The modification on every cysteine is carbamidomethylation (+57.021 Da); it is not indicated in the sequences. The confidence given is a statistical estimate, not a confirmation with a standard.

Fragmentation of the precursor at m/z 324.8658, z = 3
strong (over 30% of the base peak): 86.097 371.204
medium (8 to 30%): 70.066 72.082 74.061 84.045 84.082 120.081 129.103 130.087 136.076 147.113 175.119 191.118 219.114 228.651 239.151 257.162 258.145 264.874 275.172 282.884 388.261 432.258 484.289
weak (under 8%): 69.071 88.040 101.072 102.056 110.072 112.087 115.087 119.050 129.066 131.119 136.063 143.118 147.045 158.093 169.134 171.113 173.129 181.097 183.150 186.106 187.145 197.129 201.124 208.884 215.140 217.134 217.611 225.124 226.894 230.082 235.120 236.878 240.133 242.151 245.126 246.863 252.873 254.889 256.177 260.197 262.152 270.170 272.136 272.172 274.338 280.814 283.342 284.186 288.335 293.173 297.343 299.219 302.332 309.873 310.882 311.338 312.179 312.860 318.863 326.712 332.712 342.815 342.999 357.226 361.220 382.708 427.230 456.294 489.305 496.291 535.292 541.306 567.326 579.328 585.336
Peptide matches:
1. VRDLTIQK 0.99
Modifications: none
Chemical formula: C42H77N13O13
Calculated monoisotopic mass: 971.5764 Da
Matched intensity: 48%
Organism: Homo sapiens
Assignments: 86.097 is immonium L/I, 371.204 is b(3), 72.082 is immonium V, 74.061 is y(1)++, 129.103 is y(1)-H2O, 84.082 is immonium K-NH3, 258.145 is y(2)-NH3, 147.113 is y(1), 130.087 is y(1)-NH3, 484.289 is b(4), 257.162 is y(2)-H2O, 84.045 is immonium Q-NH3, 239.151 is b(2)-NH3, 275.172 is y(2), 101.072 is immonium Q, 567.326 is b(5)-H2O, 186.106 is b(3)++, 585.336 is b(5), 456.294 is a(4), 489.305 is y(4), 112.087 is immonium R-NH3, 88.040 is immonium D, 318.863 is parent-H2O+++, 293.173 is b(5)++, 256.177 is b(2)

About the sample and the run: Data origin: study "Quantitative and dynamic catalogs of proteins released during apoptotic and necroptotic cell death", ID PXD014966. Species of origin: Homo sapiens. Sample details: time: 3 h; method: label-free. The proteins were cleaved with trypsin. Fragment ions were generated by HCD.